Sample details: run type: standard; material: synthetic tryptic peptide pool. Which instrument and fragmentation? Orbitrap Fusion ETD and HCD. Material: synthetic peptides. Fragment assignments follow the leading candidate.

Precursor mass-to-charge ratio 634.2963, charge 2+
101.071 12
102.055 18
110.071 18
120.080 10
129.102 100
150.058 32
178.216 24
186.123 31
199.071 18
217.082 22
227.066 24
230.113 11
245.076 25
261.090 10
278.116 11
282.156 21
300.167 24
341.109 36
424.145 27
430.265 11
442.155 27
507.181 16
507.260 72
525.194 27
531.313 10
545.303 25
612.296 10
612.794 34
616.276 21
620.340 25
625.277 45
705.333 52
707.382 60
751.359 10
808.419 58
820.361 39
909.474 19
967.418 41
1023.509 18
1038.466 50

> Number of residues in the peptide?
Peptide length = 11 residues.

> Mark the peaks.
150.06 = y1+ +M | 278.12 = y2+ +Q | 507.26 = y4+ +KT | 620.34 = y5+ +I | 707.38 = y6+ +S | 808.42 = y7+ +T | 909.47 = y8+ +T | 1023.51 = y9+ +N | 245.08 = b2+ +ED | 261.09 = y2-NH3+ | 227.07 = b2-H2O+ | 341.11 = b3-H2O+ | 442.16 = b4-H2O+ | 102.06 = a1+ | 217.08 = a2+ | 230.11 = int. TQ | 430.27 = int. TSIK | 101.07 = Imm-Q

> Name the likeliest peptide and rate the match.
1) EDNTTSIKTQM, confident

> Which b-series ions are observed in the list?
b2.

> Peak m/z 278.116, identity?
It is y2+ at m/z 278.116: the last 2 residues (QM), charge 1+.

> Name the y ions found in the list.
y1, y2, y4, y5, y6, y7, y8 and y9.